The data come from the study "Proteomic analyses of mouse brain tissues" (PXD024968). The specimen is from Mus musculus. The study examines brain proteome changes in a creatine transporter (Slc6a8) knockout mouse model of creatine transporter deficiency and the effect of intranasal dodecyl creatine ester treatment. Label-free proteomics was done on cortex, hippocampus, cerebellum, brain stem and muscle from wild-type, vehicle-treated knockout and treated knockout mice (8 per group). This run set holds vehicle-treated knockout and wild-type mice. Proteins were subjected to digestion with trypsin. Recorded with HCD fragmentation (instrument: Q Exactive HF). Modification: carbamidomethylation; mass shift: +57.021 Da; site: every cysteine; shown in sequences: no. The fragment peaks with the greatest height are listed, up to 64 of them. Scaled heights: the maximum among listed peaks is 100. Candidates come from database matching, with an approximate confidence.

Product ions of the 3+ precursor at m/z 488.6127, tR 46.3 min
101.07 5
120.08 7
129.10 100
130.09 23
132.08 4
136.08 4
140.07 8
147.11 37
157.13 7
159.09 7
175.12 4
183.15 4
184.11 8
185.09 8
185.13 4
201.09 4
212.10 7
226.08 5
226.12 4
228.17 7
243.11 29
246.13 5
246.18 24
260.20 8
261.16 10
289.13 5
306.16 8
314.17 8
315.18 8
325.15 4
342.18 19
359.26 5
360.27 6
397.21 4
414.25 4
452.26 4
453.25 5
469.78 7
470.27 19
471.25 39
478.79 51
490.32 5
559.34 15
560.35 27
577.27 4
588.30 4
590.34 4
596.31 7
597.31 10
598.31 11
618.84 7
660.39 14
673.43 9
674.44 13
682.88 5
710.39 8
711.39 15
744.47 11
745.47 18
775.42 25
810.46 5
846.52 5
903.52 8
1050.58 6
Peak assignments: imm(F) at 120.08; y1-H2O+ at 129.10; y1-NH3+ at 130.09; y1+ at 147.11; imm(W) at 159.09; b2+ at 228.17; y2+ at 260.20; b3+ at 414.25; y8++ at 452.26; WFKN(deam) internal at 577.27; KWFK internal at 590.34; y10++ at 618.84; y6+ at 660.39; y11++ at 682.88; y7+ at 775.42; y8+ at 903.52; y9+ at 1050.58
Best match: VKWFKN(deam)GTEILK, probability 0.95
Modifications: deamidation on N6
Molecular formula: C70H110N16O18
Share of listed intensity explained: 35%
Cleavages seen: 8 of 11
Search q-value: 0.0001
Source protein: Titin (Ttn, A2ASS6)
Location: 14104-14115
Taxon: Mus musculus
Stretches of unproven order: G7-I10